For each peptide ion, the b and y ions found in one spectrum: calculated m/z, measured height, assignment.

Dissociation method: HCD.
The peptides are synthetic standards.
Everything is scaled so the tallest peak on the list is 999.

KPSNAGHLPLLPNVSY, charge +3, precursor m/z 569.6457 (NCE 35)
182.081 999 y1
214.119 10 b4++
226.155 30 b2
269.113 490 y2
346.677 90 b7++
451.746 110 b9++
508.288 410 b10++
555.289 20 b6
564.830 539 b11++
579.277 20 y5
613.356 50 b12++
670.378 290 b13++
692.361 70 y6
719.912 50 b14++
763.428 10 b15++
805.445 150 y7
1015.582 30 y9
1128.652 150 b11

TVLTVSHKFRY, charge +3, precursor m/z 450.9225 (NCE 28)
201.123 130 b2
375.706 20 y5++
419.222 60 y6++
468.756 80 y7++
485.251 30 y3
519.280 210 y8++
575.822 999 y9++
613.346 40 y4
625.356 60 y10++
750.405 30 y5
837.437 60 y6
936.505 30 y7

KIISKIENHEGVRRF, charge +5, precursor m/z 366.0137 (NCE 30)
166.086 135 y1
242.186 54 b2
300.831 216 y7+++
317.693 364 y5++
322.187 54 y2
338.846 54 y8+++
355.270 40 b3
381.860 40 y9+++
382.214 459 y6++
419.555 121 y10+++
442.302 40 b4
450.744 216 y7++
462.253 162 y11+++
491.264 256 y12+++
507.765 472 y8++
528.958 94 y13+++
572.286 999 y9++
628.828 945 y10++
634.378 13 y5
692.876 94 y11++
736.392 189 y12++

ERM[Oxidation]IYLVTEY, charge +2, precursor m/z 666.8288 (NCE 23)
182.081 470 y1
311.124 190 y2
411.713 100 b6++
412.171 440 y3
461.247 150 b7++
511.240 90 y4
511.771 170 b8++
546.270 80 b4
576.292 200 b9++
602.308 30 y9++
624.324 60 y5
709.334 150 b5
787.387 30 y6
822.418 360 b6
921.486 999 b7
1022.534 420 b8
1151.577 280 b9

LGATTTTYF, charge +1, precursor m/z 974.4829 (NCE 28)
166.086 22 y1
171.113 155 b2
242.150 377 b3
329.150 999 y2
343.198 799 b4
430.197 244 y3
444.245 688 b5
531.245 311 y4
545.293 355 b6
632.293 178 y5
646.341 377 b7
733.340 89 y6
809.404 266 b8

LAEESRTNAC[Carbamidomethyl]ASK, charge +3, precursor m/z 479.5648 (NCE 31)
147.113 70 y1
185.128 150 b2
234.145 80 y2
305.182 40 y3
465.213 30 y4
497.740 140 y9++
536.250 20 y5
562.262 190 y10++
626.783 919 y11++
662.302 999 y12++
751.340 10 y7